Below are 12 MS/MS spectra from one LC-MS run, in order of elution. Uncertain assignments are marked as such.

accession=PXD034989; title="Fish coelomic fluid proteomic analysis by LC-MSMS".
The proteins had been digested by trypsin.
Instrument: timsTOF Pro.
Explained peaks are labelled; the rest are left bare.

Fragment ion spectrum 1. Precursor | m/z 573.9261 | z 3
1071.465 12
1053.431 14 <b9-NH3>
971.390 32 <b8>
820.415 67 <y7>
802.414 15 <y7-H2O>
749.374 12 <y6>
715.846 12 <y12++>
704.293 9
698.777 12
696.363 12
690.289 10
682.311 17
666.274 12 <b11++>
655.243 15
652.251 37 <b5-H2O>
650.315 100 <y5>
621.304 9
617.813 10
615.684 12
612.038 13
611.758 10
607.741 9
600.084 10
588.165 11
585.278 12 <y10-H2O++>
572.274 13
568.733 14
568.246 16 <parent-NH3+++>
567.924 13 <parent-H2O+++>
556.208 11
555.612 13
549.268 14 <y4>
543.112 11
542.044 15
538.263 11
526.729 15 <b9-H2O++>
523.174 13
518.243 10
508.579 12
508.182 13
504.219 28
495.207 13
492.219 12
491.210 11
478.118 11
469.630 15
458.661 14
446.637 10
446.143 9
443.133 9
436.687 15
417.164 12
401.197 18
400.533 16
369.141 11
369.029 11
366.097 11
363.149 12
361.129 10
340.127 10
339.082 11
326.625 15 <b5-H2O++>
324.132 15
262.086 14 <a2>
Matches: {"C(cam)EDKHTEAVTC(cam)ELK": "high, 90%"}
Mods: carbamidomethylation on C1 and carbamidomethylation on C11 | Precursor mass error: -2.3 ppm

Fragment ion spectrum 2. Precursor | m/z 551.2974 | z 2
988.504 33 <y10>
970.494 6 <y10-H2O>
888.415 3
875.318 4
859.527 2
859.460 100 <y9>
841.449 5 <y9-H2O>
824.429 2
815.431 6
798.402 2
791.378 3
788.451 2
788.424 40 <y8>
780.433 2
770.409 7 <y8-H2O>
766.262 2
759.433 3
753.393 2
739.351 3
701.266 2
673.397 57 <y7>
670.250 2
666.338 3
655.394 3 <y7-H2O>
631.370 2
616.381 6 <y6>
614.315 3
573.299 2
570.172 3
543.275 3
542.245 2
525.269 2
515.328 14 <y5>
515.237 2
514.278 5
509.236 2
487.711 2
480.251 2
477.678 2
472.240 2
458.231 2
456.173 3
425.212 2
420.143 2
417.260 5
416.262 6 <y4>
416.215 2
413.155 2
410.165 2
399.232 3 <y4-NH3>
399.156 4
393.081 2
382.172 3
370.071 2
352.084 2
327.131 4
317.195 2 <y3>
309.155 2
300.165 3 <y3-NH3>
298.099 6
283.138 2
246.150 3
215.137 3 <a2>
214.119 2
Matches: {"IEADGTVVAAR": "very high, 99%"}
Mods: none | Precursor mass error: -2.1 ppm | Protein match: Cadherin 2, type 1, N-cadherin (neuronal) (LOC109097612, A0A8C2AKE7)

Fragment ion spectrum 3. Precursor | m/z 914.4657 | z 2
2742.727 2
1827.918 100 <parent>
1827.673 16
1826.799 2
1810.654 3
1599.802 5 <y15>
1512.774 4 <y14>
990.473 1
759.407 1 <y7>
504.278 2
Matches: {"VESPQGIKDDTAANNIR": "low, 60%"}

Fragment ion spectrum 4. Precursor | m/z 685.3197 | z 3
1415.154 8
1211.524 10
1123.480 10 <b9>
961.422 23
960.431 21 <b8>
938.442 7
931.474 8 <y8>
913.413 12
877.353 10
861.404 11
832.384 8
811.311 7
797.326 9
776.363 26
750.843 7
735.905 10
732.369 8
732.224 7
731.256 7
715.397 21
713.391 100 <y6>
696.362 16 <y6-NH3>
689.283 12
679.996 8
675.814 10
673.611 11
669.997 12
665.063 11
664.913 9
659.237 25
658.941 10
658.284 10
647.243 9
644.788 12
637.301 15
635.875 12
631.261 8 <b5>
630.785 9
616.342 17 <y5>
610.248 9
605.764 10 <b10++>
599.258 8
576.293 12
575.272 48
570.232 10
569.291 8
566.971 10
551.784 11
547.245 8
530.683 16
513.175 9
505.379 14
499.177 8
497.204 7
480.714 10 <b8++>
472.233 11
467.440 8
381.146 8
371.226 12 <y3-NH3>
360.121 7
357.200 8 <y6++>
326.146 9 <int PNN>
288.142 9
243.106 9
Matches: {"SVFHC(cam)TVEYSMPNNQIK": "high, 90%"}
Mods: carbamidomethylation on C5 | Precursor mass error: -1.2 ppm

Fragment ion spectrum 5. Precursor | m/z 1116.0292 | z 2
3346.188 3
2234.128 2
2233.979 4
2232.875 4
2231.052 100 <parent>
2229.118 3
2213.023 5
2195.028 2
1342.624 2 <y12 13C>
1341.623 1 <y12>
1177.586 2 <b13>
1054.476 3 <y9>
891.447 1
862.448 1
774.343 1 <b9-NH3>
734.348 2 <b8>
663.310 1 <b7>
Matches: {"GGISAYNAGVSTVSSYENIDAR": "low, 60%"}

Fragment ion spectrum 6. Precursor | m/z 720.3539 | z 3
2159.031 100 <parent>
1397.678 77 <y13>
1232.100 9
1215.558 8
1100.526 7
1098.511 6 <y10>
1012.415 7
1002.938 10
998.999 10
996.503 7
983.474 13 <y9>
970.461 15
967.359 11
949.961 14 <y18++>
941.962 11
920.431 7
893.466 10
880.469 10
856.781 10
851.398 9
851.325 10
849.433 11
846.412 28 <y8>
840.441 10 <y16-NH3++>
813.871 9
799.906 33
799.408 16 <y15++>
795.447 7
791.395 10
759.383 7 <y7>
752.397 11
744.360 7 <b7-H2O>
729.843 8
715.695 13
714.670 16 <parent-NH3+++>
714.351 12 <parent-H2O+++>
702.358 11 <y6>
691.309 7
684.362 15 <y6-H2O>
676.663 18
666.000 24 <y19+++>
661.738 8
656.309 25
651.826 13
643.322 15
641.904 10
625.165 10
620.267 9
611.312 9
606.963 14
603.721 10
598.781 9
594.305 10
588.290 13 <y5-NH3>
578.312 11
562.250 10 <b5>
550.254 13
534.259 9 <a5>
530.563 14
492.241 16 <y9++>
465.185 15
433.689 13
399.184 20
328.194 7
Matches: {"YPDSVSISIVDHSGPMIEGR": "high, 90%"}
Mods: none | Precursor mass error: +1.6 ppm | Protein match: LOW QUALITY PROTEIN: intercellular adhesion molecule 1 (LOC109056242, A0A9Q9WSB9)

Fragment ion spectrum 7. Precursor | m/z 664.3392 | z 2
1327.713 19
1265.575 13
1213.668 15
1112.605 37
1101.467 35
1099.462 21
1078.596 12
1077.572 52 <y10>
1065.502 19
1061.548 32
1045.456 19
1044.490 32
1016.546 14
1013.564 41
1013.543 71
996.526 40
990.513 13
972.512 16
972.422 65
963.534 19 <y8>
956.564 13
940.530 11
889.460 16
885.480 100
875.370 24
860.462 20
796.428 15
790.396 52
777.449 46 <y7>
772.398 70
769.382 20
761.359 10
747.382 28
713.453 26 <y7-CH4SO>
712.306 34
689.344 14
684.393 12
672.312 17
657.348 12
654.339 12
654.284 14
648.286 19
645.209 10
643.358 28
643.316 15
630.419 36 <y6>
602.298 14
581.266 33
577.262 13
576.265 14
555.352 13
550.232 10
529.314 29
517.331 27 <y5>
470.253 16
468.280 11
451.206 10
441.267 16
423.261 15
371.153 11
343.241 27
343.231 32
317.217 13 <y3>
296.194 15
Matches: {"SYGGWM(ox)ISLVAK": "high, 90%"}
Mods: oxidation on M6 | Precursor mass error: -0.3 ppm
Probably co-isolated: ITVQLENWPVK (2+), giving y3 343.231, y4 529.314, b5 555.352, y5 643.358, b6 684.393, y6 772.398, y7 885.480, y8 1013.543, y9 1112.605

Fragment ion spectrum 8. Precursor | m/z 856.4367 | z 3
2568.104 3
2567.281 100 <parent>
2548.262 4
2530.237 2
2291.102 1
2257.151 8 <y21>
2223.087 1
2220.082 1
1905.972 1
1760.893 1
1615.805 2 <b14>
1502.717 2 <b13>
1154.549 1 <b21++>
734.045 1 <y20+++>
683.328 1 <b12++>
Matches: {"FYGPHGDLLHLDHLAAFC(cam)GVSIK": "low, 60%"}

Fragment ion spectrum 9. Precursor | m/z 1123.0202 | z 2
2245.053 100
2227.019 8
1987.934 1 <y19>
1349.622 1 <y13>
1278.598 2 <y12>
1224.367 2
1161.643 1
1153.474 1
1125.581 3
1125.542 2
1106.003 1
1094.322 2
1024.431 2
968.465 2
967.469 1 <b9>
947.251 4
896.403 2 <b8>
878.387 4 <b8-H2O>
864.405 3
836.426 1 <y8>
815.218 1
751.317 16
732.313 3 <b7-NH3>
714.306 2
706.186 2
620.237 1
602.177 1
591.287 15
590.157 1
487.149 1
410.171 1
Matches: {"QEGGYTLFAPTDEAFAGLSDR": "low, 60%"}

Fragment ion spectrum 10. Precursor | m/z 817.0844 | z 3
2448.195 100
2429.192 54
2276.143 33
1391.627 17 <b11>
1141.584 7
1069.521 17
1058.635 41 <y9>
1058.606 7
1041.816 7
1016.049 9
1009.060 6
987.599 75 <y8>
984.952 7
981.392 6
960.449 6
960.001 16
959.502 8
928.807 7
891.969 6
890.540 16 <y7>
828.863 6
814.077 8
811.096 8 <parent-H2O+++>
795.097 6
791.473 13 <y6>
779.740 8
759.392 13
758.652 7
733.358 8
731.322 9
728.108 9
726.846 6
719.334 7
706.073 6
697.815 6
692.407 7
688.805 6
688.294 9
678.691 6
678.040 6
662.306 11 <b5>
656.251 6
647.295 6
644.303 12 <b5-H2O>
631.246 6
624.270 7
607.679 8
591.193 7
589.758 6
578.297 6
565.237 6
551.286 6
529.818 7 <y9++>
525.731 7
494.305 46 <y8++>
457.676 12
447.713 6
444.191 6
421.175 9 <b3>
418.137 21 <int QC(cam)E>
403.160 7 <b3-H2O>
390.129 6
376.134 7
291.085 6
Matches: {"EYQLQC(cam)EVQNVAPVQYLVLR": "high, 90%"}
Mods: carbamidomethylation on C6 | Precursor mass error: -6.4 ppm

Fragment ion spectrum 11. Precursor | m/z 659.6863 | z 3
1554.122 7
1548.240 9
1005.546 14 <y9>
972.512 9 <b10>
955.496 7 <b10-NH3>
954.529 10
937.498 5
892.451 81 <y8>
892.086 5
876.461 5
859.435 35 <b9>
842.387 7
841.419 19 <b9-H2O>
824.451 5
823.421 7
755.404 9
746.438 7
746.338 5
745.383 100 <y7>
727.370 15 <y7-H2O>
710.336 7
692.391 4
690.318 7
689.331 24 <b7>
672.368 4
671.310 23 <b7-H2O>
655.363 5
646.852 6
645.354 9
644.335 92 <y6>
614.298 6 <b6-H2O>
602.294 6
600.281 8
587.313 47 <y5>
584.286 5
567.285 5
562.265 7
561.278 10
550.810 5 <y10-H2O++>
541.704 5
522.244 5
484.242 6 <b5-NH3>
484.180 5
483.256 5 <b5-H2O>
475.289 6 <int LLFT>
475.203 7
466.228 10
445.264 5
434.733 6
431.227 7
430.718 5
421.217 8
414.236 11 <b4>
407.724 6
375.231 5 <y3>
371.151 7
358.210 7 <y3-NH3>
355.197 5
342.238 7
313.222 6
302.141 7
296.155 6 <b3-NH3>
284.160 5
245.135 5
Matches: {"QALTSMGLGLLFTGPDLSR": "very high, 99%"}
Mods: none | Precursor mass error: -1.5 ppm

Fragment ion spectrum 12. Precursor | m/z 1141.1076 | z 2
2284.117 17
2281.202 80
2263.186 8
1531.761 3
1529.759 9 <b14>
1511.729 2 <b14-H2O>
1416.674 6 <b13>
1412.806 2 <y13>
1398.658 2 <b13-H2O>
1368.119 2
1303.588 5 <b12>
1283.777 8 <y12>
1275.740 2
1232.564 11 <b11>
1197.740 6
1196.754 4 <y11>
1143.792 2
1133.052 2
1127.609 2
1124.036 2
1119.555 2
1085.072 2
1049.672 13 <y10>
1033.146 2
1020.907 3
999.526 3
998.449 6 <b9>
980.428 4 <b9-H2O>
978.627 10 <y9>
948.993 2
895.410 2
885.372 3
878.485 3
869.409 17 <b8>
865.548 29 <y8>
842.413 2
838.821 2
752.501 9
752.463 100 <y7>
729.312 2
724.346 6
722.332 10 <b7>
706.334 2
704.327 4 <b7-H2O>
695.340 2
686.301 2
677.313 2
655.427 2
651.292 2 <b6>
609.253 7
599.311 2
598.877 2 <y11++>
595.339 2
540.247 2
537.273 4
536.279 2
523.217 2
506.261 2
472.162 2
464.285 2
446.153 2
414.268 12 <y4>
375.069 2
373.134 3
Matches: {"IFSSESAFESFALIPLQGPLK": "very high, 99%"}
Mods: none | Precursor mass error: -1.6 ppm